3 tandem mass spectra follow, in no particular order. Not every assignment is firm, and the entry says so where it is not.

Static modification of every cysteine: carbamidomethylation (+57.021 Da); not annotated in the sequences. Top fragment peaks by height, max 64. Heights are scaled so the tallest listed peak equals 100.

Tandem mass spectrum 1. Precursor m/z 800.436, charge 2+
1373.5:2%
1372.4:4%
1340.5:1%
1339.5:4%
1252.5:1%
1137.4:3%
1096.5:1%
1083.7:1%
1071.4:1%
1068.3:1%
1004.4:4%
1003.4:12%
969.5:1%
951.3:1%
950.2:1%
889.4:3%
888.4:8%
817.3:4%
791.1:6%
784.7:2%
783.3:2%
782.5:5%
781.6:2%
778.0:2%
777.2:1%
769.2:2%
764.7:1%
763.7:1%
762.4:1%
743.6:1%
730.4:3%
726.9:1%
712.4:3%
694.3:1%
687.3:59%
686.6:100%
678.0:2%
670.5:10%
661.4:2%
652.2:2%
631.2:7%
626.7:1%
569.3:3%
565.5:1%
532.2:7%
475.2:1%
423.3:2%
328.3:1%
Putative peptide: FISDK[Label:13C(6)]DASVVGFFR[Label:13C(6)]
Posterior probability: 0.99
Labelled peaks: y3 475.2, y4 532.2, y5 631.2, y6 730.4, y7 817.3, y8 888.4, y9 1003.4, y10 1137.4, y12 1339.5, y12++ 670.5, y8 isotope 889.4, y9 isotope 1004.4, y12 isotope 1340.5

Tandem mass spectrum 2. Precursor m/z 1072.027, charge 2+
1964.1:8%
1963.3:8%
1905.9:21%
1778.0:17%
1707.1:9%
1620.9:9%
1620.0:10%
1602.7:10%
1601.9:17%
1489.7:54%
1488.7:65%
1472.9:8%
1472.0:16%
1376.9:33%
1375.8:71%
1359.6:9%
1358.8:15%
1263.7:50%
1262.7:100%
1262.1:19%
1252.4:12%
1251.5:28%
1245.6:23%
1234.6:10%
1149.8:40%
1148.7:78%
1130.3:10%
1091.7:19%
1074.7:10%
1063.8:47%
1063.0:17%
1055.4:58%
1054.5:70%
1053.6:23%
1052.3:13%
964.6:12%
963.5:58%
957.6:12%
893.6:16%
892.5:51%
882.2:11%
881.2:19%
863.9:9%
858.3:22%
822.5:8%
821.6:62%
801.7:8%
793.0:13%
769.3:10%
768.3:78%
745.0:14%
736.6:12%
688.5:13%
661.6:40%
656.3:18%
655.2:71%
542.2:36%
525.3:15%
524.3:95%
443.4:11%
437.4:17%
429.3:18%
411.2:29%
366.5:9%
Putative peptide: unassigned

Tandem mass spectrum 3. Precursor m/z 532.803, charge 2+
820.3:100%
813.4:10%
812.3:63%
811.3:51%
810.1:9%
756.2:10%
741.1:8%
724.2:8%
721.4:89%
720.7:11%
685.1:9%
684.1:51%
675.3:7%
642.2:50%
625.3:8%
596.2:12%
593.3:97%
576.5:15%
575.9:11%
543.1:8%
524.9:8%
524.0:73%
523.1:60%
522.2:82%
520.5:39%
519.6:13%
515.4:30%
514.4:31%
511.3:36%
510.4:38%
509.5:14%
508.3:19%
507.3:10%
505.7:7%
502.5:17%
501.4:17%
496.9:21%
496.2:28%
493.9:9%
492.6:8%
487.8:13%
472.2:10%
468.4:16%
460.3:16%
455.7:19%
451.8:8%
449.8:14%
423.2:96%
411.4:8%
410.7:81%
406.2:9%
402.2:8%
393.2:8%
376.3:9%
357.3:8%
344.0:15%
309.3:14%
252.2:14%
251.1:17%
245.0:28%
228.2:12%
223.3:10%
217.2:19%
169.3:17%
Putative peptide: LMVQAVNQR[Label:13C(6)]
Posterior probability: 0.99
Labelled peaks: y3 423.2, y4 522.2, y5 593.3, y6 721.4, y7 820.3, y7++ 410.7, b2 245.0, b3 344.0, b4 472.2, b5 543.1, b6 642.2, b7 756.2, b6-NH3 625.3, parent-H2O++ 524.0

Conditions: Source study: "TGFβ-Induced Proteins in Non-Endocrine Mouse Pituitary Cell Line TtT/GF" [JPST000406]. Source species: Mus musculus. The study asks which proteins are induced by TGFβ in the mouse pituitary cell line TtT/GF, which has folliculostellate and pericyte-like properties. SILAC was used: vehicle-treated cells in light medium were mixed with heavy-labelled cells treated with TGFβ or with the TGFβ receptor I inhibitor SB431542, in three experiments, with fractionated samples measured twice. Protease used: trypsin. The spectra were recorded on LTQ Orbitrap. MS2 resolution: low (0.5 m/z tolerance).